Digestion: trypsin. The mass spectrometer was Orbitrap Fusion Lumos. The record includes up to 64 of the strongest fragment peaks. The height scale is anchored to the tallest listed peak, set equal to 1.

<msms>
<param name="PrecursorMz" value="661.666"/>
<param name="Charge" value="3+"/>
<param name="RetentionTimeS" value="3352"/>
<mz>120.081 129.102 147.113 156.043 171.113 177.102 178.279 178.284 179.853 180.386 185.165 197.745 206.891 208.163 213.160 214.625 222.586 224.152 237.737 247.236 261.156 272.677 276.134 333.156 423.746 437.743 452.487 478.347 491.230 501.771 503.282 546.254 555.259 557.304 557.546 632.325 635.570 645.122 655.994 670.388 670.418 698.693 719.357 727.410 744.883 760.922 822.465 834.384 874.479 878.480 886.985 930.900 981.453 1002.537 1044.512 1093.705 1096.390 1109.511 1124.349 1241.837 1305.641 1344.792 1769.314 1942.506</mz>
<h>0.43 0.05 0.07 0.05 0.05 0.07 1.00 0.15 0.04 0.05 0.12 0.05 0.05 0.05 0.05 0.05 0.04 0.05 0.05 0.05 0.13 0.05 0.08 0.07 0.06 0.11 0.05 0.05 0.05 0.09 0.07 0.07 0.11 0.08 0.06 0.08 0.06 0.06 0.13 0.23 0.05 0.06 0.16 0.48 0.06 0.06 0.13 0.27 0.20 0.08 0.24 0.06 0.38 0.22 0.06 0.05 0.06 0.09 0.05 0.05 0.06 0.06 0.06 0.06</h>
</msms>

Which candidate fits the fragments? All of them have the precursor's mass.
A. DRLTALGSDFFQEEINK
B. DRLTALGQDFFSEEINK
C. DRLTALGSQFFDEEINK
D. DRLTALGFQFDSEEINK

Option D. Matched b and y ions by option: 7 for A, 8 for B, 7 for C and 17 for D.

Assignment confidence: 99%
Explained peaks: 120.081 [imm. F] | 129.102 [y1-18] | 147.113 [y1] | 171.113 [LG internal] | 261.156 [y2] | 276.134 [FQ internal] | 333.156 [GFQ internal] | 437.743 [b8(2+)] | 491.230 [y8(2+)] | 501.771 [b9(2+)] | 503.282 [y4] | 546.254 [y9-18(2+)] | 555.259 [y9(2+)] | 557.304 [b5] | 632.325 [y5] | 655.994 [parent-17(3+)] | 670.388 [b6] | 719.357 [y6] | 727.410 [b7] | 834.384 [y7] | 874.479 [b8] | 981.453 [y8] | 1002.537 [b9] | 1109.511 [y9]